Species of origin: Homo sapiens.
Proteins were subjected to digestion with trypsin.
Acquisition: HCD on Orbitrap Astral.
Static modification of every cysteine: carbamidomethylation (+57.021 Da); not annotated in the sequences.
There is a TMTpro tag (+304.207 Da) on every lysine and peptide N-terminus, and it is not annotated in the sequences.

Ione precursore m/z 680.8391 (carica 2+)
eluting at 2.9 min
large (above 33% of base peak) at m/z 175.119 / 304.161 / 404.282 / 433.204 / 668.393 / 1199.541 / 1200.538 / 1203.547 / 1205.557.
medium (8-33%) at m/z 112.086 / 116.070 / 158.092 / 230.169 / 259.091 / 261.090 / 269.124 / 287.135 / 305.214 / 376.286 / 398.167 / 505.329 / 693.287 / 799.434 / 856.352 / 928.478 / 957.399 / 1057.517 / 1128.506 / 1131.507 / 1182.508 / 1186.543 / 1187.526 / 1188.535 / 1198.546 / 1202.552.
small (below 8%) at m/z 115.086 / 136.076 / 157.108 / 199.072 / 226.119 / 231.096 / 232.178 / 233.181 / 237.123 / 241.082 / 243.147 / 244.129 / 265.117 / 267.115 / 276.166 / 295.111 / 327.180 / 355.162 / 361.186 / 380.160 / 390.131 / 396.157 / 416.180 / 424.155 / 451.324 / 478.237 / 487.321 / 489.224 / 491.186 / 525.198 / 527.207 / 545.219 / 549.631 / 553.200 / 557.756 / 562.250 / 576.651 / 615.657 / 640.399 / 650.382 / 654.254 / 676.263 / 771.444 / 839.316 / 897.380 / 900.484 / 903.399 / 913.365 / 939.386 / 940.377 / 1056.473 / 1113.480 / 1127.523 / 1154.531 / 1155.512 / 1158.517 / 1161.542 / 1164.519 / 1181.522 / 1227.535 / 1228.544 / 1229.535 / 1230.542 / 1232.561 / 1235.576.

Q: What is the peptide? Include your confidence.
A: VTYMEEER
Probability correct: 0.99

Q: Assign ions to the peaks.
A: y1 at 175.119 | y2 at 304.161 | y3 at 433.204 | y4 at 562.250 | y5 at 693.287 | y6 at 856.352 | y7 at 957.399 | b1 at 404.282 | b2 at 505.329 | b3 at 668.393 | b4 at 799.434 | b5 at 928.478 | b6 at 1057.517 | y1-H2O at 157.108 | y1-NH3 at 158.092 | y2-NH3 at 287.135 | y3-NH3 at 416.180 | y4-NH3 at 545.219 | y5-NH3 at 676.263 | y6-NH3 at 839.316 | y7-H2O at 939.386 | y7-NH3 at 940.377 | b2-H2O at 487.321 | b3-H2O at 650.382 | a1 at 376.286 | a3 at 640.399 | a4 at 771.444 | a5 at 900.484 | EE-CO internal at 231.096 | TY-CO internal at 237.123 | EE-H2O internal at 241.082 | EE internal at 259.091 | ME internal at 261.090 | TY internal at 265.117 | YM-CO internal at 267.115 | YM internal at 295.111 | MEE internal at 390.131 | TYM internal at 396.157 | YME internal at 424.155 | TYME internal at 525.198 | imm. R-NH3 at 112.086 | imm. Y at 136.076 | cleaved tag at 305.214